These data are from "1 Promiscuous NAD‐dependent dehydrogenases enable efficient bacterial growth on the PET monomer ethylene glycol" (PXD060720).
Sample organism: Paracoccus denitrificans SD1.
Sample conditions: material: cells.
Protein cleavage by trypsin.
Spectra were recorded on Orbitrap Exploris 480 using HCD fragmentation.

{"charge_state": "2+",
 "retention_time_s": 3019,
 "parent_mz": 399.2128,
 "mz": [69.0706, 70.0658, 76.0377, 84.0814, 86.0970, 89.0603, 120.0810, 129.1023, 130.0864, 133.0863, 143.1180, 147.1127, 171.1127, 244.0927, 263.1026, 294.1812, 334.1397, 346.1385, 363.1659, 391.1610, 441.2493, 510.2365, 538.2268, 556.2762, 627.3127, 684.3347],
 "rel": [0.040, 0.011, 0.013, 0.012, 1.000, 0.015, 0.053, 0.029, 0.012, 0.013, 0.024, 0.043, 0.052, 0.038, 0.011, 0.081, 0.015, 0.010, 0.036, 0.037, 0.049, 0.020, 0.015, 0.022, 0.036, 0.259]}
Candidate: IGADFFK (very high)
Modified residues: none | Chemical formula: C39H56N8O10 | Calculated monoisotopic mass: 796.4119 Da | Mass error: -1.1 ppm | Cleavages seen: 6 of 6 | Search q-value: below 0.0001 | Protein's organism: Paracoccus denitrificans
Peak identities: 147.1127: y1+ | 294.1812: y2+ | 441.2493: y3+ | 556.2762: y4+ | 627.3127: y5+ | 684.3347: y6+ | 171.1127: b2+ | 129.1023: y1-H2O+ | 130.0864: y1-NH3+ | 143.1180: a2+ | 244.0927: GAD internal | 263.1026: DF internal | 334.1397: ADF internal | 391.1610: GADF internal | 84.0814: imm(K-NH3) | 86.0970: imm(L/I) | 120.0810: imm(F)